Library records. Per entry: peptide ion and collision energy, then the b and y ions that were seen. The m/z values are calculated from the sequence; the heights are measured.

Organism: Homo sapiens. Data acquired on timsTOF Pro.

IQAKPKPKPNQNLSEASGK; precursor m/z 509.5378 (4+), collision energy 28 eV
mz[291.166] = 0.508 y(3)
mz[313.187] = 0.172 b(3)
mz[333.719] = 0.547 b(6)(2+)
mz[362.203] = 0.453 y(4)
mz[382.245] = 0.164 b(7)(2+)
mz[441.282] = 0.328 b(4)
mz[491.246] = 0.625 y(5)
mz[524.257] = 0.414 y(10)(2+)
mz[578.278] = 0.727 y(6)
mz[615.870] = 0.812 b(11)(2+)
mz[672.891] = 0.398 b(12)(2+)
mz[685.357] = 1.000 y(13)(2+)
mz[691.362] = 0.383 y(7)
mz[797.931] = 0.180 y(15)(2+)
mz[805.405] = 0.172 y(8)
mz[891.577] = 0.070 b(8)
mz[933.464] = 0.453 y(9)

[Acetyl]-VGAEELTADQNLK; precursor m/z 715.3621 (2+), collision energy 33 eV
mz[688.362] = 0.830 y(6)
mz[902.494] = 0.341 y(8)
mz[1031.537] = 1.000 y(9)
mz[1056.484] = 0.898 b(10)
mz[1160.579] = 0.625 y(10)
mz[1283.611] = 0.466 b(12)

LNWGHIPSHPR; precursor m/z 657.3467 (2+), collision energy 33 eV
mz[409.231] = 0.213 y(3)
mz[414.214] = 0.104 b(3)
mz[471.235] = 0.503 b(4)
mz[496.263] = 0.295 y(4)
mz[593.315] = 1.000 y(5)
mz[608.294] = 0.262 b(5)
mz[706.399] = 0.213 y(6)
mz[721.378] = 0.246 b(6)
mz[818.431] = 0.060 b(7)
mz[843.458] = 0.164 y(7)
mz[900.480] = 0.137 y(8)
mz[905.463] = 0.131 b(8)
mz[1042.522] = 0.115 b(9)
mz[1200.602] = 0.071 y(10)

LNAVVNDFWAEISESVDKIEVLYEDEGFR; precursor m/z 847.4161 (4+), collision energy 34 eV
mz[379.209] = 0.322 y(3)
mz[398.240] = 0.153 b(4)
mz[458.196] = 0.373 y(7)(2+)
mz[508.251] = 0.153 y(4)
mz[514.738] = 1.000 y(8)(2+)
mz[611.351] = 0.881 b(6)
mz[623.278] = 0.153 y(5)
mz[752.321] = 0.441 y(6)
mz[915.384] = 0.813 y(7)
mz[1007.984] = 1.000 y(17)(2+)
mz[1009.497] = 0.153 b(18)(2+)
mz[1028.468] = 0.186 y(8)
mz[1127.537] = 0.576 y(9)
mz[1130.560] = 0.542 b(20)(2+)
mz[1130.563] = 0.491 b(10)
mz[1256.579] = 0.678 y(10)
mz[1259.605] = 0.153 b(11)
mz[1372.690] = 0.542 b(12)

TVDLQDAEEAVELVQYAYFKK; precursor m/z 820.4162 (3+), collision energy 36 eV
mz[275.208] = 0.065 y(2)
mz[316.150] = 1.000 b(3)
mz[429.234] = 0.322 b(4)
mz[557.293] = 0.054 b(5)
mz[585.340] = 0.506 y(4)
mz[644.850] = 0.315 y(10)(2+)
mz[656.377] = 0.071 y(5)
mz[794.424] = 0.458 y(13)(2+)
mz[819.440] = 0.387 y(6)
mz[947.499] = 0.303 y(7)
mz[951.978] = 0.226 y(16)(2+)
mz[1016.007] = 0.333 y(17)(2+)
mz[1046.567] = 0.303 y(8)
mz[1072.479] = 0.179 b(10)
mz[1072.549] = 0.280 y(18)(2+)
mz[1130.063] = 0.298 y(19)(2+)
mz[1159.651] = 0.214 y(9)
mz[1288.694] = 0.107 y(10)
mz[1387.762] = 0.244 y(11)
mz[1458.799] = 0.125 y(12)
mz[1587.842] = 0.125 y(13)

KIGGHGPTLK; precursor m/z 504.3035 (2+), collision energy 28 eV
mz[458.297] = 0.368 y(4)
mz[493.288] = 0.721 b(5)
mz[515.319] = 0.574 y(5)
mz[550.310] = 0.574 b(6)
mz[647.362] = 1.000 b(7)
mz[652.378] = 0.294 y(6)
mz[748.410] = 0.132 b(8)
mz[766.421] = 0.529 y(8)
mz[861.494] = 0.279 b(9)
mz[879.505] = 0.691 y(9)

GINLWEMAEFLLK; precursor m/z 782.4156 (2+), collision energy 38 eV
mz[520.349] = 0.800 y(4)
mz[851.470] = 0.180 y(7)
mz[980.512] = 0.420 y(8)
mz[1166.591] = 0.420 y(9)
mz[1279.676] = 0.960 y(10)
mz[1304.634] = 1.000 b(11)

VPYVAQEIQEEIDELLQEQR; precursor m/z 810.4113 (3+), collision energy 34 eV
mz[303.178] = 0.228 y(2)
mz[360.192] = 0.233 b(3)
mz[432.220] = 0.488 y(3)
mz[458.248] = 0.265 y(7)(2+)
mz[459.260] = 0.051 b(4)
mz[530.297] = 0.326 b(5)
mz[560.279] = 1.000 y(4)
mz[572.304] = 0.456 y(9)(2+)
mz[658.356] = 0.284 b(6)
mz[673.363] = 0.470 y(5)
mz[701.346] = 0.228 y(11)(2+)
mz[786.447] = 0.470 y(6)
mz[787.398] = 0.223 b(7)
mz[900.483] = 0.251 b(8)
mz[915.489] = 0.051 y(7)
mz[1028.541] = 0.214 b(9)
mz[1030.516] = 0.349 y(8)
mz[1117.053] = 0.214 y(18)(2+)
mz[1143.600] = 0.242 y(9)
mz[1157.584] = 0.102 b(10)
mz[1272.643] = 0.088 y(10)
mz[1286.626] = 0.172 b(11)
mz[1399.710] = 0.158 b(12)
mz[1401.686] = 0.214 y(11)
mz[1514.737] = 0.121 b(13)

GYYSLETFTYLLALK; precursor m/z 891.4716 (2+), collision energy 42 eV
mz[221.092] = 1.000 b(2)
mz[260.197] = 0.295 y(2)
mz[331.234] = 0.653 y(3)
mz[384.155] = 0.568 b(3)
mz[444.318] = 0.790 y(4)
mz[471.187] = 0.253 b(4)
mz[557.402] = 0.621 y(5)
mz[584.271] = 0.211 b(5)
mz[713.314] = 0.484 b(6)
mz[720.465] = 0.379 y(6)
mz[814.362] = 0.610 b(7)
mz[821.513] = 0.769 y(7)
mz[961.430] = 0.116 b(8)
mz[968.582] = 0.474 y(8)
mz[1062.478] = 0.211 b(9)
mz[1069.629] = 0.853 y(9)
mz[1198.672] = 0.663 y(10)
mz[1311.756] = 0.442 y(11)
mz[1398.788] = 0.116 y(12)
mz[1561.851] = 0.221 y(13)